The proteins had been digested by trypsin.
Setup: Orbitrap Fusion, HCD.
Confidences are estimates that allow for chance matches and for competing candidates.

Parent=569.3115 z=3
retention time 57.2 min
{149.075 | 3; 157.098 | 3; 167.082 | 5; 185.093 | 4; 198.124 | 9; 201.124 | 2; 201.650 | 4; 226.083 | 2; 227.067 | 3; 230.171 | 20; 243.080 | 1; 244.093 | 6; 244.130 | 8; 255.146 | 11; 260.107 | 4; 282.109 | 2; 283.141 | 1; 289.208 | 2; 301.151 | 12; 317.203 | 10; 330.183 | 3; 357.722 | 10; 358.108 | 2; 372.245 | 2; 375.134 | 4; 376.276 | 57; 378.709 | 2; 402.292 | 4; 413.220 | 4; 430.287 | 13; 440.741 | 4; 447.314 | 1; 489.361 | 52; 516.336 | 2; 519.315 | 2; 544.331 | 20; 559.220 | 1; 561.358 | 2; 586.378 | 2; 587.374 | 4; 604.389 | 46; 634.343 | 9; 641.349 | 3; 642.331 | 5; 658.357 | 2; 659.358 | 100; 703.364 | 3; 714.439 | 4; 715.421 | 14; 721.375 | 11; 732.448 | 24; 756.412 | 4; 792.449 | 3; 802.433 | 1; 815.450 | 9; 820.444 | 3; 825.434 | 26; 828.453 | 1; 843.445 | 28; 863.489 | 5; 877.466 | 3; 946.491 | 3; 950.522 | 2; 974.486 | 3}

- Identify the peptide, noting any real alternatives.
  [+229.1629]-SINDPSMQDLK[+229.1629] (confidence 0.99)

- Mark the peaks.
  [(376.276, "y1"), (489.361, "y2"), (604.389, "y3"), (732.448, "y4"), (863.489, "y5"), (950.522, "y6"), (317.203, "b1"), (430.287, "b2"), (544.331, "b3"), (659.358, "b4"), (756.412, "b5"), (843.445, "b6"), (974.486, "b7"), (586.378, "y3-H2O"), (714.439, "y4-H2O"), (715.421, "y4-NH3"), (357.722, "y4-H2O++"), (641.349, "b4-H2O"), (642.331, "b4-NH3"), (825.434, "b6-H2O"), (289.208, "a1"), (402.292, "a2"), (516.336, "a3"), (815.450, "a6"), (946.491, "a7"), (157.098, "int. PS-CO"), (167.082, "int. PS-H2O"), (185.093, "int. PS"), (244.093, "int. QD"), (260.107, "int. MQ"), (375.134, "int. MQD"), (559.220, "int. PSMQD"), (230.171, "intact tag")]

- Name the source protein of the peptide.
  Rhea, isoform B (rhea, Q9VSL8), residues 2114 to 2124; it is shared, with other genes numbering 1.

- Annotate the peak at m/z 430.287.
  That peak, m/z 430.287, is b2: the first 2 residues (SI), charge 1+.